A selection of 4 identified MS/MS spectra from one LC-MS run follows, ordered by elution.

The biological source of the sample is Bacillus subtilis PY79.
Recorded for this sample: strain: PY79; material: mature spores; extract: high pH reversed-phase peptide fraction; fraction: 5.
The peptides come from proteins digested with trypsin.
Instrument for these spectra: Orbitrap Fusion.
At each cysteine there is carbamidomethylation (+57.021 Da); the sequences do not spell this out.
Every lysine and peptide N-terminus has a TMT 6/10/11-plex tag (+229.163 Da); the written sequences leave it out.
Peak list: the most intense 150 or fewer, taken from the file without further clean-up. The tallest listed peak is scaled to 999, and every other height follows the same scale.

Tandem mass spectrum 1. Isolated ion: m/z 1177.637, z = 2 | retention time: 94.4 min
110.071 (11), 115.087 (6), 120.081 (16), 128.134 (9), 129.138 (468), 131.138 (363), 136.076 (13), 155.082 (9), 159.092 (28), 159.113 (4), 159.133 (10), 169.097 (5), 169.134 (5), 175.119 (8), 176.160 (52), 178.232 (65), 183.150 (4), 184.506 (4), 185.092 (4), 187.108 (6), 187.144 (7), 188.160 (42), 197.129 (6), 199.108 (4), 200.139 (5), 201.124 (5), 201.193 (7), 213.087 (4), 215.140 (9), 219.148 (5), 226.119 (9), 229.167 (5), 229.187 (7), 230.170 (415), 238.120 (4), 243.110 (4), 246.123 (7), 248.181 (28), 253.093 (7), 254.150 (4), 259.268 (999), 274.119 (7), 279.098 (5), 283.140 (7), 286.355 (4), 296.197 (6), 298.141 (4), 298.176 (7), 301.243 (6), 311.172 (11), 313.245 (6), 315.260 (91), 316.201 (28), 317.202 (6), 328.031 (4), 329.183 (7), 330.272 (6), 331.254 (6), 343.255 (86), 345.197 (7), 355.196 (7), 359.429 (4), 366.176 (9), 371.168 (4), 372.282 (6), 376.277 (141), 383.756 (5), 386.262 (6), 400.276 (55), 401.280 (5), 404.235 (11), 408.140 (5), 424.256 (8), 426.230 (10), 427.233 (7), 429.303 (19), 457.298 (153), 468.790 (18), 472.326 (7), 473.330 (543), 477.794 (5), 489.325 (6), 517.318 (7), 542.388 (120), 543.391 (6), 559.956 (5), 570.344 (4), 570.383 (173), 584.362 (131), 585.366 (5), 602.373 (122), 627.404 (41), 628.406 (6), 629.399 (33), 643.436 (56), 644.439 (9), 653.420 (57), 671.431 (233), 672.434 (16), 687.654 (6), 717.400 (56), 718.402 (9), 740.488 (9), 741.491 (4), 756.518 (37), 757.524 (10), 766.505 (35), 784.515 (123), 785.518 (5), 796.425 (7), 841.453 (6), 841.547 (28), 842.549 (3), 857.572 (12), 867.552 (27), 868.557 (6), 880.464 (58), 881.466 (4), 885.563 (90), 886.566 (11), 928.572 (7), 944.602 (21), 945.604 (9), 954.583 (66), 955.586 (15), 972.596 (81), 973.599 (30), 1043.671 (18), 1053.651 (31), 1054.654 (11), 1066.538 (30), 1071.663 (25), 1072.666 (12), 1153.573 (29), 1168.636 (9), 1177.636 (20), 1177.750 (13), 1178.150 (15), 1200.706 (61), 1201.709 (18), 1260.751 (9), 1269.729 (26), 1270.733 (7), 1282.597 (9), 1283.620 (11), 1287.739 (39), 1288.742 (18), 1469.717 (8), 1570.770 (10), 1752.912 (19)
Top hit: LGGLTITSVESWYDEPK at M+1 - 0.99
Mods: only the fixed ones
Protein match: Coproporphyrin III ferrochelatase (cpfC, P32396)
Protein's organism: Bacillus subtilis
Peak labels: [(473.330, "y2"), (129.138, "reporter"), (230.170, "whole tag"), (131.138, "reporter"), (671.431, "b5"), (570.383, "b4"), (457.298, "b3"), (376.277, "y1"), (584.362, "y3-H2O"), (784.515, "b6"), (602.373, "y3"), (542.388, "a4"), (315.260, "a1"), (885.563, "b7"), (343.255, "b1"), (972.596, "b8"), (954.583, "b8-H2O"), (1200.706, "b10"), (880.464, "y5"), (653.420, "b5-H2O"), (643.436, "a5"), (717.400, "y4"), (400.276, "b2"), (1287.739, "b11"), (756.518, "a6"), (766.505, "b6-H2O"), (1053.651, "b9-H2O"), (1066.538, "y6"), (973.599, "b8 13C"), (1153.573, "y7"), (159.092, "imm W"), (867.552, "b7-H2O"), (1269.729, "b11-H2O"), (1071.663, "b9"), (944.602, "a8"), (429.303, "a3"), (1201.709, "b10 13C"), (1043.671, "a9"), (1288.742, "b11 13C"), (672.434, "b5 13C"), (955.586, "b8-H2O 13C"), (136.076, "imm Y"), (1072.666, "b9 13C"), (857.572, "a7"), (1054.654, "b9-H2O 13C"), (886.566, "b7 13C"), (757.524, "a6 13C"), (215.140, "internal LT"), (1168.636, "p-NH3++"), (644.439, "a5 13C"), (718.402, "y4 13C"), (945.604, "a8 13C"), (128.134, "reporter"), (329.183, "internal GGLT"), (274.119, "internal SW"), (246.123, "internal SW-CO"), (187.144, "internal LT-CO"), (1270.733, "b11-H2O 13C"), (187.108, "internal SV"), (543.391, "a4 13C"), (197.129, "internal LT-H2O"), (372.282, "a2"), (868.557, "b7-H2O 13C"), (585.366, "y3-H2O 13C"), (408.140, "internal YDE"), (279.098, "internal YD"), (401.280, "b2 13C"), (169.097, "internal SV-H2O"), (785.518, "b6 13C"), (159.113, "internal SV-CO"), (881.466, "y5 13C")]

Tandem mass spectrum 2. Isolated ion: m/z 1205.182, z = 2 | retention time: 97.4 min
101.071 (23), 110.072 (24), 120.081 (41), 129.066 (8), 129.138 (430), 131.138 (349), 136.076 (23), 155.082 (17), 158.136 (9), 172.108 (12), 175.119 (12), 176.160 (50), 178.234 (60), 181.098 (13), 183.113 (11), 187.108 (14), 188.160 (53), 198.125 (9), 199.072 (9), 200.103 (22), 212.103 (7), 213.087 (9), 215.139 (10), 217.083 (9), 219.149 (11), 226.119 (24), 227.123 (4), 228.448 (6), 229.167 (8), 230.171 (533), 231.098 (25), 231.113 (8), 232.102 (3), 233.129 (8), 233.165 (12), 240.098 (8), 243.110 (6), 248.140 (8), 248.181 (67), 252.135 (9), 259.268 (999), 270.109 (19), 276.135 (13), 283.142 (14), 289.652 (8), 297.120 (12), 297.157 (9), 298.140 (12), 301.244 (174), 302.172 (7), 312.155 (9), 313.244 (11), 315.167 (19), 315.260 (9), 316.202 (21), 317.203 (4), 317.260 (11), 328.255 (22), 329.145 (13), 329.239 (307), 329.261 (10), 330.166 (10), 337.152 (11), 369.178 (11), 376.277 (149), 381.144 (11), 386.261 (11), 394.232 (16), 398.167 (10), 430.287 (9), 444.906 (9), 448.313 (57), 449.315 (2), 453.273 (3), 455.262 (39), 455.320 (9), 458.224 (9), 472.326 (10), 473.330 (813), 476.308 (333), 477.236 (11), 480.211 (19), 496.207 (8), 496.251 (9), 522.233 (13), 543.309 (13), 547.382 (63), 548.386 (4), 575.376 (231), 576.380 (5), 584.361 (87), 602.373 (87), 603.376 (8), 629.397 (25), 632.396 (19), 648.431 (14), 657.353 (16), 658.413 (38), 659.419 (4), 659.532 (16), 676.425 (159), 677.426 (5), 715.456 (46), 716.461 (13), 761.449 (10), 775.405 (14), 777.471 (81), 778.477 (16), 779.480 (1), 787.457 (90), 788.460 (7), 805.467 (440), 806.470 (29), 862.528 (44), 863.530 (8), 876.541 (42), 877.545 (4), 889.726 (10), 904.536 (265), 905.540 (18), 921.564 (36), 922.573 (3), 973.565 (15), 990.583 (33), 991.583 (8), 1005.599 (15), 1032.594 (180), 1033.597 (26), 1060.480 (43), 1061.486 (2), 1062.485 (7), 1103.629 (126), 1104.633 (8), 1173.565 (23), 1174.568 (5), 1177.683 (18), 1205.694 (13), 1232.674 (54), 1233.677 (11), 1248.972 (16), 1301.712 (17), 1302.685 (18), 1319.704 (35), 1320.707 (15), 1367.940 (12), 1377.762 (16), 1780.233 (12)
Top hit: VFVTEVQAESVQFLEPK at M+1 - 0.99
Mods: only the fixed ones
Protein match: Single-stranded DNA-binding protein A (ssbA, P37455)
Protein's organism: Bacillus subtilis
Peak labels: [(473.330, "y2"), (230.171, "whole tag"), (805.467, "b5"), (129.138, "reporter"), (131.138, "reporter"), (476.308, "b2"), (329.239, "b1"), (904.536, "b6"), (575.376, "b3"), (1032.594, "b7"), (301.244, "a1"), (676.425, "b4"), (376.277, "y1"), (1103.629, "b8"), (787.457, "b5-H2O"), (602.373, "y3"), (584.361, "y3-H2O"), (777.471, "a5"), (547.382, "a3"), (448.313, "a2"), (1232.674, "b9"), (715.456, "y4"), (862.528, "y5"), (876.541, "a6"), (120.081, "imm F"), (658.413, "b4-H2O"), (1319.704, "b10"), (990.583, "y6"), (806.470, "b5 13C"), (1033.597, "b7 13C"), (231.098, "internal TE"), (101.071, "imm Q"), (200.103, "internal QA"), (315.167, "internal SVQ"), (1302.685, "b10-NH3"), (905.540, "b6 13C"), (778.477, "a5 13C"), (973.565, "y6-NH3"), (1320.707, "b10 13C"), (187.108, "internal SV"), (648.431, "a4"), (276.135, "internal QF"), (329.145, "internal QAE"), (716.461, "y4 13C"), (172.108, "internal QA-CO"), (1233.677, "b9 13C"), (477.236, "internal FVTE"), (330.166, "internal VTE"), (458.224, "internal TEVQ"), (199.072, "internal ES-H2O"), (312.155, "internal VTE-H2O"), (455.320, "y2-H2O"), (297.157, "internal SVQ-H2O"), (213.087, "internal TE-H2O"), (217.083, "internal ES"), (248.140, "internal QF-CO"), (1104.633, "b8 13C"), (991.583, "y6 13C"), (603.376, "y3 13C"), (863.530, "y5 13C"), (788.460, "b5-H2O 13C"), (677.426, "b4 13C"), (576.380, "b3 13C"), (548.386, "a3 13C"), (877.545, "a6 13C"), (659.419, "b4-H2O 13C"), (232.102, "internal TE 13C"), (449.315, "a2 13C"), (779.480, "a5 13C2")]

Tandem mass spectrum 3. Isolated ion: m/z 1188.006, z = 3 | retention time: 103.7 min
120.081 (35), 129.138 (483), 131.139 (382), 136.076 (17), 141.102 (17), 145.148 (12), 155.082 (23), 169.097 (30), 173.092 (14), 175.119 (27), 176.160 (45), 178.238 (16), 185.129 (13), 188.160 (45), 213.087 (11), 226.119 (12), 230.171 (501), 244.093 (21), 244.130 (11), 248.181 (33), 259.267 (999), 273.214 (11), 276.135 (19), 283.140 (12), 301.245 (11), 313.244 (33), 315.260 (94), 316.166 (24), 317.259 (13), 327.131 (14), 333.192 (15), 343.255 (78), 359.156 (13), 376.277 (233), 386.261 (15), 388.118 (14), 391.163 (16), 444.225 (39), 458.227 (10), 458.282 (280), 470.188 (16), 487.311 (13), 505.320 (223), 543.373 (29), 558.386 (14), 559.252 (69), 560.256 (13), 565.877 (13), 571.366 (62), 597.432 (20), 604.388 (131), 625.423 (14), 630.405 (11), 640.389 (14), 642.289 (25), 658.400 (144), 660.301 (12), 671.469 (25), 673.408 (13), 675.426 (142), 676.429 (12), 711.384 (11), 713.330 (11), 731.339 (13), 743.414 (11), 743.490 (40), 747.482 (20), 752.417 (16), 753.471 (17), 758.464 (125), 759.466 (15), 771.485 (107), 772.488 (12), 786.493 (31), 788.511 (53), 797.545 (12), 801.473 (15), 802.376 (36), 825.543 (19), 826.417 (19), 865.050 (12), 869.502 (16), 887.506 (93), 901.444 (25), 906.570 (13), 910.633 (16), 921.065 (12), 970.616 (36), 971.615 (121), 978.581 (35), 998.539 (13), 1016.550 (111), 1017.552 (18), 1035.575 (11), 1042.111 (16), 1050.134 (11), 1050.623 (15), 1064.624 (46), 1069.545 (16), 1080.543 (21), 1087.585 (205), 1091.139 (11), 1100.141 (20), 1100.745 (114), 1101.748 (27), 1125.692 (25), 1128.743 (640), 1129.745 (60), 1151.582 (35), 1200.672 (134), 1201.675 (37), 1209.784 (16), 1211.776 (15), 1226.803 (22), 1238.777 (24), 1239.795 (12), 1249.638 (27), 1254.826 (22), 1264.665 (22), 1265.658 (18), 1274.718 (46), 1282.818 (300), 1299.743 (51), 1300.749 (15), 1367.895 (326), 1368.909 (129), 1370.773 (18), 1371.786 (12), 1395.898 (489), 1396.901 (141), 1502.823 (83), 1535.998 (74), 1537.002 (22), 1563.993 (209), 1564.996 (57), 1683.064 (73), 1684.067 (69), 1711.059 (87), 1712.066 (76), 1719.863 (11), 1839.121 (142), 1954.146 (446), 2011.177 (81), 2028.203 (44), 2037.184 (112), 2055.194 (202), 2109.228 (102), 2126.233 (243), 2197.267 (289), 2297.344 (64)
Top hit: IDLSLKPGLPAFQDTAAVLAEEM[Oxidation]AVEK at M+2 - 0.99
Mods: oxidation on M23
Protein match: D-ribose pyranase (rbsD, P36946)
Protein's organism: Bacillus subtilis
Peak labels: [(1128.743, "b6"), (230.171, "whole tag"), (1395.898, "b9"), (129.138, "reporter"), (1954.146, "b14"), (131.139, "reporter"), (1282.818, "b8"), (2197.267, "b17"), (458.282, "b2"), (2126.233, "b16"), (376.277, "y1"), (505.320, "y2"), (1563.993, "b11"), (1087.585, "y8-CH4SO"), (2055.194, "b15"), (658.400, "b4"), (675.426, "y4"), (1839.121, "b13"), (1396.901, "b9 13C"), (1200.672, "y9-CH4SO"), (604.388, "y3"), (758.464, "y5-CH4SO"), (1100.745, "a6"), (2037.184, "b15-H2O"), (1016.550, "y7-CH4SO"), (771.485, "b5"), (315.260, "a1"), (887.506, "y6-CH4SO"), (1711.059, "b12"), (343.255, "b1"), (1712.066, "b12 13C"), (1535.998, "a11"), (1683.064, "a12"), (559.252, "internal PAFQD"), (1684.067, "a12 13C"), (571.366, "b3"), (1129.745, "b6 13C"), (1564.996, "b11 13C"), (1299.743, "y10-CH4SO"), (743.490, "a5"), (444.225, "internal PAFQ"), (1201.675, "y9-CH4SO 13C"), (1151.582, "y8"), (120.081, "imm F"), (169.097, "internal PA"), (543.373, "a3"), (1101.748, "a6 13C"), (671.469, "internal LSLK"), (316.166, "internal PAF"), (155.082, "internal PG"), (1254.826, "a8"), (1537.002, "a11 13C"), (1264.665, "y9"), (244.093, "internal QD"), (1080.543, "y7"), (276.135, "internal FQ"), (1017.552, "y7-CH4SO 13C"), (1370.773, "y11-CH4SO"), (1265.658, "y9 13C"), (141.102, "internal PA-CO"), (753.471, "b5-H2O"), (391.163, "internal FQD"), (1300.749, "y10-CH4SO 13C"), (759.466, "y5-CH4SO 13C"), (625.423, "internal LKPG"), (173.092, "internal TA"), (558.386, "internal SLK"), (640.389, "b4-H2O"), (560.256, "internal PAFQD 13C"), (185.129, "internal LA"), (487.311, "y2-H2O"), (359.156, "internal DTAA"), (226.119, "internal TAA-H2O"), (1371.786, "y11-CH4SO 13C"), (676.429, "y4 13C"), (772.488, "b5 13C"), (660.301, "internal PAFQDT"), (630.405, "a4"), (244.130, "internal TAA")]

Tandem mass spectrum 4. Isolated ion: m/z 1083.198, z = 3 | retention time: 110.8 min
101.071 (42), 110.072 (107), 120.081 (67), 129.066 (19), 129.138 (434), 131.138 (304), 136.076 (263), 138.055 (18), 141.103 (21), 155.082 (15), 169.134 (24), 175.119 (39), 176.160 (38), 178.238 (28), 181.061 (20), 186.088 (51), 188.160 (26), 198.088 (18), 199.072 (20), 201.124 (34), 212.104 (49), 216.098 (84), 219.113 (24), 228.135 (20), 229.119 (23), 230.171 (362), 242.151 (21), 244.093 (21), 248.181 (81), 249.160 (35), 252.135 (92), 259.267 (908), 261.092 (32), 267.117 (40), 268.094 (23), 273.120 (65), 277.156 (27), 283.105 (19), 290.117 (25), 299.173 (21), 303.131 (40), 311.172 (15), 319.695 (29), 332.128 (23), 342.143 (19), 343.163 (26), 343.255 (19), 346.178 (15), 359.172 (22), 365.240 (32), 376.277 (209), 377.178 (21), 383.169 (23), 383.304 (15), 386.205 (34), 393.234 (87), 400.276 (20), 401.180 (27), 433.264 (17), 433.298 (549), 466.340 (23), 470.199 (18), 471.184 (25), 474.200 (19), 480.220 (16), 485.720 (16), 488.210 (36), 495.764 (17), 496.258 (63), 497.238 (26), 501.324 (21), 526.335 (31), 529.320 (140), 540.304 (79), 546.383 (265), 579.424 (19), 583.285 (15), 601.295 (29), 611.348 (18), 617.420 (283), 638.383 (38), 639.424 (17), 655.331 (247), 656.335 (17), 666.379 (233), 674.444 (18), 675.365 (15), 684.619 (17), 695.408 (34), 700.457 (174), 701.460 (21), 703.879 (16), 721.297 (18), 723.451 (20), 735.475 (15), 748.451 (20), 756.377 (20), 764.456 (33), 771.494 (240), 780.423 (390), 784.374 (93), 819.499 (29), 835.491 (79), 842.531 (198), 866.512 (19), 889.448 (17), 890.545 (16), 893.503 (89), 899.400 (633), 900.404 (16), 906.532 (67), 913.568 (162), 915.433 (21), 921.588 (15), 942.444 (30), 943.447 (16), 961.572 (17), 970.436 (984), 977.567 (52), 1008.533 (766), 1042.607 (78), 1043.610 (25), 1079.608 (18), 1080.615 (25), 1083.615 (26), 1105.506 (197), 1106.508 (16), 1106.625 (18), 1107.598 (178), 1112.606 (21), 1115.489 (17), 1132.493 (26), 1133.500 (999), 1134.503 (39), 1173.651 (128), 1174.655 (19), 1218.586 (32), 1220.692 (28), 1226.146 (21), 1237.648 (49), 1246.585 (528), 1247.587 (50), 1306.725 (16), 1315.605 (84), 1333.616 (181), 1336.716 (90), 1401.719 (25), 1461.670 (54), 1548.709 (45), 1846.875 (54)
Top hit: YFDEDAYLSQSGQLYMEAAAM[Oxidation]ALGK at M+1 - 0.98
Mods: oxidation on M21
Protein match: Asparagine--tRNA ligase (asnS, P39772)
Protein's organism: Bacillus subtilis
Peak labels: [(1133.500, "b7"), (970.436, "b6"), (899.400, "b5"), (433.298, "y2"), (1246.585, "b8"), (129.138, "reporter"), (230.171, "whole tag"), (131.138, "reporter"), (617.420, "y4"), (546.383, "y3"), (136.076, "imm Y"), (655.331, "b3"), (771.494, "y6-CH4SO"), (376.277, "y1"), (842.531, "y7-CH4SO"), (1105.506, "a7"), (1333.616, "b9"), (700.457, "y5-CH4SO"), (913.568, "y8-CH4SO"), (1173.651, "y10-CH4SO"), (784.374, "b4"), (1336.716, "y11-CH4SO"), (393.234, "b1"), (216.098, "internal SQ"), (1315.605, "b9-H2O"), (540.304, "b2"), (835.491, "y6"), (1042.607, "y9-CH4SO"), (120.081, "imm F"), (906.532, "y7"), (273.120, "internal QSG"), (1461.670, "b10"), (1846.875, "b14"), (977.567, "y8"), (186.088, "internal GQ"), (1247.587, "b8 13C"), (1237.648, "y10"), (1548.709, "b11"), (101.071, "imm Q"), (303.131, "internal SQS"), (1134.503, "b7 13C"), (249.160, "internal YL-CO"), (386.205, "internal SGQL"), (201.124, "internal LS"), (764.456, "y5"), (1218.586, "a8"), (365.240, "a1"), (261.092, "internal ME"), (942.444, "a6"), (401.180, "internal QSGQ"), (277.156, "internal YL"), (343.163, "internal EAAA"), (290.117, "internal AAM[Oxidation]"), (1043.610, "y9-CH4SO 13C"), (332.128, "internal MEA"), (242.151, "internal QL"), (299.173, "internal GQL"), (701.460, "y5-CH4SO 13C"), (756.377, "a4"), (1174.655, "y10-CH4SO 13C"), (198.088, "internal SQ-H2O"), (1115.489, "b7-H2O"), (656.335, "b3 13C"), (900.404, "b5 13C"), (1106.508, "a7 13C"), (943.447, "a6 13C")]